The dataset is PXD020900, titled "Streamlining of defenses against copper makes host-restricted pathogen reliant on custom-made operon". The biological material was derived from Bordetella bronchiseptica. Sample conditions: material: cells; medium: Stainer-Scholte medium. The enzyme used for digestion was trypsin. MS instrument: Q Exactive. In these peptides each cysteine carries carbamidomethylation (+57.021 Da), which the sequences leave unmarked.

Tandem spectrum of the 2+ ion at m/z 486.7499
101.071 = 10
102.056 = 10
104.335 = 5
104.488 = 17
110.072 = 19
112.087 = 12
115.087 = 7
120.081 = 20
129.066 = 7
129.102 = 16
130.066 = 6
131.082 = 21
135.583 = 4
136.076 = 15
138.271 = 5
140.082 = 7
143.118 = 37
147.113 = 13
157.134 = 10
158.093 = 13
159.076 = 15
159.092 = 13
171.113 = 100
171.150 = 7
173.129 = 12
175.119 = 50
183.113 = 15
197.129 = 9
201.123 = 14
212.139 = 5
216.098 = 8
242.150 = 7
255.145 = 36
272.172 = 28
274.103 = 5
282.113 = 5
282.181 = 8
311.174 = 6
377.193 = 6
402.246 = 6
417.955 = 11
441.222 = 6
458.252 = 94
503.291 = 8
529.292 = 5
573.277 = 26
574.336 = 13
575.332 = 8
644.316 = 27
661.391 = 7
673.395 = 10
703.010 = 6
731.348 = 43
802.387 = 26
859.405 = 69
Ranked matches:
1. LGASADWPR - confident
Mods: none; Molecular formula: C43H65N13O13; Mass error: +2.8 ppm; Intensity explained: 68%; Cleavages seen: 8 of 8; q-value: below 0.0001; Neutral mass: 971.485 Da; Order not shown by the fragments: none
Explained peaks:
171.113 b2
458.252 y3
859.405 y8
175.119 y1
731.348 y6
143.118 a2
255.145 y2-NH3
272.172 y2
644.316 y5
573.277 y4
802.387 y7
131.082 int AS-CO
159.076 int AS
159.092 imm W
158.093 y1-NH3
112.087 imm R-NH3
101.071 int GA-CO
216.098 int GAS
129.066 int GA
242.150 b3
441.222 y3-NH3
311.174 b4-H2O
274.103 int SAD